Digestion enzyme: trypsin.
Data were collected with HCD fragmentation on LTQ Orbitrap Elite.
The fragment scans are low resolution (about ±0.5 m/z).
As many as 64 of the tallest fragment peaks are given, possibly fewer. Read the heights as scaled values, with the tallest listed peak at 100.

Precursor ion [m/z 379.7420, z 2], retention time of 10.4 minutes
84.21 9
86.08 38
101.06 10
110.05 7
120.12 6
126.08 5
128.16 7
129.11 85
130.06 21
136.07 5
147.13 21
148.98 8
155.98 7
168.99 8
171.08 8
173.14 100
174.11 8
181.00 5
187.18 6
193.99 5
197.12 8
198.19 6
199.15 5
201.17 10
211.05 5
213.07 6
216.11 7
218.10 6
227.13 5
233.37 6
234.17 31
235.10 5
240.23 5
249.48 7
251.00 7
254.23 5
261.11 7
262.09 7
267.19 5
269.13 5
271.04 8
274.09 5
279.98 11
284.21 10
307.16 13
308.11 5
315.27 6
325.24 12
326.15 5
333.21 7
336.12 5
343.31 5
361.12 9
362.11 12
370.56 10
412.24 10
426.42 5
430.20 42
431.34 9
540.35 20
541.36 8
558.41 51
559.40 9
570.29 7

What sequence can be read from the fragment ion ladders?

With a charge of 2+, the precursor at m/z 379.7420 amounts to 757.469 Da as a neutral molecule.

y ladder, read from the C-terminal end, beginning with water plus a proton (19.018):
y1 147.13: +128.11 = K/Q
y2 234.17: +87.04 = S
y3 333.21: +99.04 = V
y4 430.20: +96.99 = P
y5 558.41: +128.21 = K/Q
Mass difference, last y ion to MH+: 200.07 = a mass that would fit A + E, or C + P, or L/I + S, or T + V

b-ion series, N-terminus onward, starting at 1.007 (a proton):
b2 201.17: +200.16 = a mass that would fit A + E, or C + P, or L/I + S, or T + V
b4 426.42: +225.25 = a mass that would fit K/Q + P
Taking water and the last b ion from MH+ leaves 314.05 = a mass that would fit K/Q + W

Partial sequence: (200.16 Da)(K/Q)PVS(K/Q).

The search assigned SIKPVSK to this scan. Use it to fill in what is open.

SI weighs 200.116, for the gap of 200.16.
Peptide mass: 757.470 Da (calculated).

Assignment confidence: almost certain, 99%
Labelled peaks: 147.13 is y1 | 234.17 is y2 | 333.21 is y3 | 430.20 is y4 | 558.41 is y5 | 279.98 is y5++ | 201.17 is b2 | 426.42 is b4 | 129.11 is y1-H2O | 315.27 is y3-H2O | 412.24 is y4-H2O | 540.35 is y5-H2O | 173.14 is a2 | 370.56 is parent-H2O++ | 86.08 is immonium L/I | 431.34 is y4 isotope | 559.40 is y5 isotope